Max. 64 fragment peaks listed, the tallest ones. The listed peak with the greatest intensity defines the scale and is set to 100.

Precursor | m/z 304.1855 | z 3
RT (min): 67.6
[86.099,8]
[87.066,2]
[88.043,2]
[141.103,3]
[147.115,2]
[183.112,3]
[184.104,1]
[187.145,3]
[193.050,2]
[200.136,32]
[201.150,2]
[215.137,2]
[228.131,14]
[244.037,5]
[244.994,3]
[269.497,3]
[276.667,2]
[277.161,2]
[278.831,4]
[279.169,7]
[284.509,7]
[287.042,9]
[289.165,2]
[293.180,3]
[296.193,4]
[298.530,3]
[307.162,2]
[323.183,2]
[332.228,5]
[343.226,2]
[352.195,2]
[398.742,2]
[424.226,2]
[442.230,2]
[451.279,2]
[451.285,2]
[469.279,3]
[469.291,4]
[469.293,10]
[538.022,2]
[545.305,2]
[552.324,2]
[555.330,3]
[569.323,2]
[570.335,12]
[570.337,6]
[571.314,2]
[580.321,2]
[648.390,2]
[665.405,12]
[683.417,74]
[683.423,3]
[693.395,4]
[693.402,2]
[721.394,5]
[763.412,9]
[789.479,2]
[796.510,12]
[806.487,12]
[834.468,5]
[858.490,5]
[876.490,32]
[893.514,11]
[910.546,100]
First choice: NILTHGKK
Match probability: 0.99
Other possibilities: none
Modified residues: none | Elemental formula: C40H71N13O11 | Error: -5.4 ppm | Share of listed intensity explained: 57% | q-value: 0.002 | Observed mass: 909.535 Da
Peak identities: {"immonium L/I": 86.099, "y1": 147.115, "a2": 200.136, "b2": 228.131, "y5-H2O²⁺": 276.667, "y5-NH3²⁺": 277.161, "internal HGK": 323.183, "y3": 332.228, "y4-H2O": 451.279, "y4": 469.291, "y5-H2O": 552.324, "y5": 570.337, "y6-H2O": 665.405, "y6": 683.417, "y7": 796.510, "prec": 910.546}

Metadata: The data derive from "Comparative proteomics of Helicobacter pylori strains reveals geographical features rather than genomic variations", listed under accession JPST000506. The study profiles the whole proteomes of 7 Helicobacter pylori strains by LC-MS/MS. It searches the data against a non-redundant tryptic peptide database built from 52 sequenced H. pylori genomes, so that strains without a sequenced genome can also be analysed. Strains are clustered by proteome profile and compared with genome-based clustering, and phosphorylation sites are identified. The proteins were cleaved with trypsin.